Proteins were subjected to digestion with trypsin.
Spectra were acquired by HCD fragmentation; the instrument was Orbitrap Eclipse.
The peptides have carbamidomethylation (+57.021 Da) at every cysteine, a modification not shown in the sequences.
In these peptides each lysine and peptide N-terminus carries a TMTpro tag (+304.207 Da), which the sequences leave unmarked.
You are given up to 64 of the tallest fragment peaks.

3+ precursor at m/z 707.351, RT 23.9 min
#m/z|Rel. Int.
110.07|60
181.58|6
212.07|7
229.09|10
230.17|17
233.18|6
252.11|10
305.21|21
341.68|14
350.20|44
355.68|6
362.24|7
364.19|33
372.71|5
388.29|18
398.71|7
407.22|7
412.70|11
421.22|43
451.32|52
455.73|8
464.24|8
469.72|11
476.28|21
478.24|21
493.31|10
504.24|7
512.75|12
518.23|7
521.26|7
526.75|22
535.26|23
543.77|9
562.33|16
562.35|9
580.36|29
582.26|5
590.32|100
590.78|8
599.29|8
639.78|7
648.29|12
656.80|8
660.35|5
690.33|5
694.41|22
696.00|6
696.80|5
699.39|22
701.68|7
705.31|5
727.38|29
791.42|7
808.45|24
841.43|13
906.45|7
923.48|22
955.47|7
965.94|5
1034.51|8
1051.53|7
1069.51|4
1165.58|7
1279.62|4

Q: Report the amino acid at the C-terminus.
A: That is lysine (K).

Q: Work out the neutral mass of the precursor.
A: Using (m/z − 1.00728) × 3, the mass is 2119.031 Da.

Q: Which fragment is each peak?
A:
y1 451.32
y2 580.36
y3 694.41
y4 808.45
y5 923.48
y6 1051.53
y7 1165.58
y8 1279.62
b1 362.24
b2 476.28
b3 590.32
b4 727.38
b4²⁺ 364.19
b5 841.43
b5²⁺ 421.22
b6 955.47
b6²⁺ 478.24
b7 1069.51
b7²⁺ 535.26
b8²⁺ 599.29
b9²⁺ 656.80
y2-H2O 562.35
y4-NH3 791.42
y5-NH3 906.45
y6-NH3 1034.51
b4-NH3²⁺ 355.68
b5-NH3²⁺ 412.70
b6-NH3²⁺ 469.72
b7-NH3²⁺ 526.75
b8-NH3²⁺ 590.78
b9-NH3²⁺ 648.29
b10-NH3²⁺ 705.31
a3 562.33
a4 699.39
prec-NH3³⁺ 701.68
internal NN 229.09
internal NH 252.11
immonium H 110.07
intact tag 305.21

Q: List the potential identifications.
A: GNNHNNNQDNNEK
Confidence: confident